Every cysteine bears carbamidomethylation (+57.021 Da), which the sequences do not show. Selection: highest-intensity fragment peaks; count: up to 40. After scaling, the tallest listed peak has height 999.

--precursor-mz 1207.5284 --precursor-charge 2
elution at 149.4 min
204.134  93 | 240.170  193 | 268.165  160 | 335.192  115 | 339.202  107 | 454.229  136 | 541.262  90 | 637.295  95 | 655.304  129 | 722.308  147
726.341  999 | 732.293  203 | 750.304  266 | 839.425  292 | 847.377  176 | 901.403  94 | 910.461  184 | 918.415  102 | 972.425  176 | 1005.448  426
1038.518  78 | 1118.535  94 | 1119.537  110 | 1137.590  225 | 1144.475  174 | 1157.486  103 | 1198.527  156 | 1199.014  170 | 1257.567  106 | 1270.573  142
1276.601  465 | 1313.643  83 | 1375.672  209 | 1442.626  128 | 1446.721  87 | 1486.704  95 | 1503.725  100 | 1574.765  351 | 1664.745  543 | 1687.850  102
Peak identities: 335.19 = y3; 972.43 = y9; 1144.48 = y11; 1257.57 = y12; 1664.75 = y15; 901.40 = y16(2+); 750.30 = b7; 1157.49 = b10; 1270.57 = b11; 1442.63 = b13; 732.29 = b7-H2O; 722.31 = a7; 1198.53 = precursor-H2O(2+); 1199.01 = precursor-NH3(2+)
Candidate peptides:
  [Gln->pyro-Glu]-QDEVASHPFYIGDSGYNTDSTK [good]
Molecular formula: C105H148N26O40
Theoretical neutral mass: 2413.0346 Da
Matched intensity: 33%
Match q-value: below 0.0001
Observed mass: 2413.042 Da
Residues the ladder does not order: Q1-S6, P8-Y10, G12-D13, S14-D19, S20-K22

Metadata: Recorded for this sample: organism: Synechococcus; treatment: cyanophage infection. The protease here was trypsin. The instrument in this experiment was Q Exactive; ions were fragmented by HCD.